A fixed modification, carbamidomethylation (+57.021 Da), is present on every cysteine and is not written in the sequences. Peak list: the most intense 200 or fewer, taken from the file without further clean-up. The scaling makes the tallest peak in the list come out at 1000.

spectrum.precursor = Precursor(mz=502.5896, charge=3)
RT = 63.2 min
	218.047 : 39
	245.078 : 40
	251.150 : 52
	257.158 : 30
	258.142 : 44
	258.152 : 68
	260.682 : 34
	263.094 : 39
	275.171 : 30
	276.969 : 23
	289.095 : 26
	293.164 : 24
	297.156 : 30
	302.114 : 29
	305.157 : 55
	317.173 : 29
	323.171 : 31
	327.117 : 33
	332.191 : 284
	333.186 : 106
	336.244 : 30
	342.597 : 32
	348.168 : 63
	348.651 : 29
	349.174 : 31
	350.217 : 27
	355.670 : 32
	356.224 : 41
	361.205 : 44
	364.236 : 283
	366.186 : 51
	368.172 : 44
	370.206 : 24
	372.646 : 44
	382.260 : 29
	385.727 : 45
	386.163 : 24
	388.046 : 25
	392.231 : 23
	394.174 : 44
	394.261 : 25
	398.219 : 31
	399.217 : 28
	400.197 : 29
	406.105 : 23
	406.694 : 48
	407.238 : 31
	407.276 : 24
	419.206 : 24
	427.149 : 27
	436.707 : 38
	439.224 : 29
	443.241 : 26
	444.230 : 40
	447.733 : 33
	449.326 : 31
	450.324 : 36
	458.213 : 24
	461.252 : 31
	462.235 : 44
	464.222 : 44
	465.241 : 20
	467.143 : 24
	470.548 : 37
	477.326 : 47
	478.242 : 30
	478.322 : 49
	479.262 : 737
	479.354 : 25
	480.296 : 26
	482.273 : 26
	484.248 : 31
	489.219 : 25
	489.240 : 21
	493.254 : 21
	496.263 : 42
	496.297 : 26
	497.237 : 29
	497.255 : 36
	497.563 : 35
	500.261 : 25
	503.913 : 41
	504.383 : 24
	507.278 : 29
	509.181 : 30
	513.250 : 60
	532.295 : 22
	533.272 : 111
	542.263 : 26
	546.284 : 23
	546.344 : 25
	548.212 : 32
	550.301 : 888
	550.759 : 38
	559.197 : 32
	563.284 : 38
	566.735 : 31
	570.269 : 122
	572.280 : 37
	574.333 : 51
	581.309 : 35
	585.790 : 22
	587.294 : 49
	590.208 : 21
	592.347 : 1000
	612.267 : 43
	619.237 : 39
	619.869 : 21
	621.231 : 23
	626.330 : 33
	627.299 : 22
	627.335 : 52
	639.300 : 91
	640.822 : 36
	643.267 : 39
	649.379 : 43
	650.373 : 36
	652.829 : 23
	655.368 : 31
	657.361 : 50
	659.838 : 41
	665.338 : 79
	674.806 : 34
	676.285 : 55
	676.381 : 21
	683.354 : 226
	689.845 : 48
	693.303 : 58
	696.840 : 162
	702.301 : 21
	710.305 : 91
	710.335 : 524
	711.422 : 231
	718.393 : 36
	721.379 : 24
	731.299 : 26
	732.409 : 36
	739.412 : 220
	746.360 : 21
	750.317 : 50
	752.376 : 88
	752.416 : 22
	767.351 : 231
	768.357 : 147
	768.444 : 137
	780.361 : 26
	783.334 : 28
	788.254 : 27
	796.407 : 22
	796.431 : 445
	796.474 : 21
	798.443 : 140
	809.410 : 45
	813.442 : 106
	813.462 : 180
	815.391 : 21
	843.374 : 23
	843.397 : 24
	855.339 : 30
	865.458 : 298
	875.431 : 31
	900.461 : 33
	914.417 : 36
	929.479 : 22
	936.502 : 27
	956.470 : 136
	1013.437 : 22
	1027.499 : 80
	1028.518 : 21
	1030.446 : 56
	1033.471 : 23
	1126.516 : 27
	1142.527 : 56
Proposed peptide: ILHIDFGCAFGQK - almost certain
Mods: only the fixed ones
Formula: C69H104N18O18S
Monoisotopic mass: 1504.7497 Da
Matched intensity: 53%
Bonds covered: 10 of 12
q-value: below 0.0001
Annotation: 251.15 internal LH; 258.14 y_2-NH3; 275.17 y_2; 289.10 internal GCA; 332.19 y_3; 336.24 a_3; 355.67 y_6(2+); 361.21 b_6-H2O(2+); 364.24 b_3; 370.21 b_6(2+); 449.33 a_4; 461.25 y_4-H2O; 462.24 y_4-NH3; 477.33 b_4; 479.26 y_4; 513.25 internal HIDF; 533.27 y_5-NH3; 550.30 y_5; 574.33 b_5-H2O; 592.35 b_5; 693.30 y_6-NH3; 696.84 y_12(2+); 710.34 y_6; 711.42 a_6; 739.41 b_6; 750.32 y_7-NH3; 767.35 y_7; 768.36 y_7 M+1; 768.44 a_7; 796.43 b_7; 914.42 y_8; 956.47 b_8; 1027.50 b_9; 1142.53 y_10

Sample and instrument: Species: Adineta vaga. Experimental condition: material: whole animal soluble protein extract. Peptides were generated by digestion with trypsin. For these measurements the instrument was timsTOF Pro.